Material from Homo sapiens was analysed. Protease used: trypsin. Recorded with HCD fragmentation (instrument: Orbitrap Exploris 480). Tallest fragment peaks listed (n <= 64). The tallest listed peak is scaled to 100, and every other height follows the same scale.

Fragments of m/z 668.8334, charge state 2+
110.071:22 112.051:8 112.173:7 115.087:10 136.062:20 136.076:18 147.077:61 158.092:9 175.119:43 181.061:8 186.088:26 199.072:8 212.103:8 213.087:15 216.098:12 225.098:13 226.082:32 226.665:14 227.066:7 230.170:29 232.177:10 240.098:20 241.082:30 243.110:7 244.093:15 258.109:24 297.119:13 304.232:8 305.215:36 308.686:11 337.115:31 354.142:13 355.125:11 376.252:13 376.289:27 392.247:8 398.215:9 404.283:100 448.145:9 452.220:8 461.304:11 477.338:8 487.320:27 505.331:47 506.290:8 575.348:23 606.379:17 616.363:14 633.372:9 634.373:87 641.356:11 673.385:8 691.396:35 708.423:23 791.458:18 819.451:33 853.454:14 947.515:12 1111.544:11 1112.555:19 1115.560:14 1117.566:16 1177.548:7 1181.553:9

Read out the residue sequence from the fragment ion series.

The neutral mass of the precursor (m/z 668.8334, 2+) is 1335.652 Da.

The b series goes from the N-terminus, and its starting value is a proton (1.007):
b1 404.283: +403.276 = V with the terminal +304.21
b2 505.331: +101.048 = T
b3 634.373: +129.042 = E
b4 691.396: +57.023 = G
b5 819.451: +128.055 = Q
b6 947.515: +128.064 = Q
Mass difference, last b ion to MH+ minus H2O: 371.13 = a stretch that the mass alone does not identify

These singly charged ions give only part of the sequence: (tmtpro)-VTEGQQ<371.13>.

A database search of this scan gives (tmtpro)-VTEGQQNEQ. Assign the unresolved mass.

371.13 Da is NEQ, whose residues add up to 371.144.
Total: 1335.659 Da calculated, 1335.652 Da from the precursor.

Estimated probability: 99%
Assignments: y1+ at 147.077; b1+ at 404.283; b2+ at 505.331; b3+ at 634.373; b4+ at 691.396; b5+ at 819.451; b6+ at 947.515; y2-H2O+ at 258.109; b2-H2O+ at 487.320; b3-H2O+ at 616.363; b4-H2O+ at 673.385; a1+ at 376.289; a2+ at 477.338; a3+ at 606.379; a5+ at 791.458; intact tag at 305.215